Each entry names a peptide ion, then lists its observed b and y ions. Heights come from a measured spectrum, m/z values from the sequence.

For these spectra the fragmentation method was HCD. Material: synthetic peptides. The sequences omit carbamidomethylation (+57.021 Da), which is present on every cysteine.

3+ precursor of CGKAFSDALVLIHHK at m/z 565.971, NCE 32
1) 147.113 [20] y1
2) 284.172 [41] y2
3) 324.203 [16] y5(2+)
4) 346.154 [5] b3
5) 373.737 [15] y6(2+)
6) 383.663 [22] b7(2+)
7) 417.191 [12] b4
8) 419.182 [43] b8(2+)
9) 421.231 [46] y3
10) 430.279 [4] y7(2+)
11) 475.724 [17] b9(2+)
12) 525.258 [5] b10(2+)
13) 534.315 [52] y4
14) 564.260 [11] b5
15) 647.399 [98] y5
16) 675.880 [5] y12(2+)
17) 746.467 [79] y6
18) 766.319 [27] b7
19) 837.356 [100] b8
20) 859.551 [13] y7
21) 950.440 [61] b9
22) 1049.508 [15] b10

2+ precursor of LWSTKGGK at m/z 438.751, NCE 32
1) 147.113 [15] y1
2) 204.134 [4] y2
3) 261.156 [18] y3
4) 300.171 [13] b2
5) 382.208 [9] y7(2+)
6) 389.251 [9] y4
7) 490.298 [16] y5
8) 577.330 [100] y6
9) 763.410 [30] y7

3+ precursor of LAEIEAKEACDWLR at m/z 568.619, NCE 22
1) 175.119 [1] y1
2) 185.128 [30] b2
3) 288.203 [1] y2
4) 295.158 [1] y4(2+)
5) 314.171 [16] b3
6) 375.174 [2] y5(2+)
7) 410.692 [1] y6(2+)
8) 427.255 [4] b4
9) 442.740 [1] b8(2+)
10) 474.282 [3] y3
11) 475.213 [1] y7(2+)
12) 478.258 [1] b9(2+)
13) 539.261 [4] y8(2+)
14) 556.298 [2] b5
15) 558.274 [1] b10(2+)
16) 574.779 [16] y9(2+)
17) 589.309 [4] y4
18) 615.787 [1] b11(2+)
19) 627.335 [1] b6
20) 639.301 [30] y10(2+)
21) 695.843 [40] y11(2+)
22) 749.340 [3] y5
23) 760.364 [100] y12(2+)
24) 795.883 [41] y13(2+)
25) 820.377 [2] y6
26) 884.472 [1] b8
27) 949.420 [2] y7
28) 955.509 [1] b9
29) 1077.515 [1] y8
30) 1148.552 [1] y9

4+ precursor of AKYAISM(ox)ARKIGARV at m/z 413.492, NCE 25
1) 118.086 [1] y1
2) 200.139 [16] b2
3) 201.627 [1] y4(2+)
4) 258.169 [2] y5(2+)
5) 317.682 [1] b6(2+)
6) 322.216 [1] y6(2+)
7) 339.871 [1] y9(3+)
8) 363.203 [6] b3
9) 368.882 [10] y10(3+)
10) 391.199 [6] b7(2+)
11) 400.267 [1] y7(2+)
12) 402.246 [14] y4
13) 406.576 [14] y11(3+)
14) 417.241 [1] b11(3+)
15) 430.255 [25] y12(3+)
16) 434.240 [10] b4
17) 435.785 [12] y8(2+)
18) 484.610 [100] y13(3+)
19) 509.303 [14] y9(2+)
20) 515.330 [6] y5
21) 527.308 [10] y14(3+)
22) 547.324 [3] b5
23) 552.819 [76] y10(2+)
24) 568.816 [3] b10(2+)
25) 609.361 [64] y11(2+)
26) 643.425 [1] y6
27) 644.880 [38] y12(2+)
28) 726.411 [2] y13(2+)

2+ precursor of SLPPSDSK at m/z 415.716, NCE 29
1) 147.113 [8] y1
2) 201.123 [20] b2
3) 234.145 [32] y2
4) 315.658 [83] y6(2+)
5) 436.204 [3] y4
6) 533.257 [41] y5
7) 630.309 [100] y6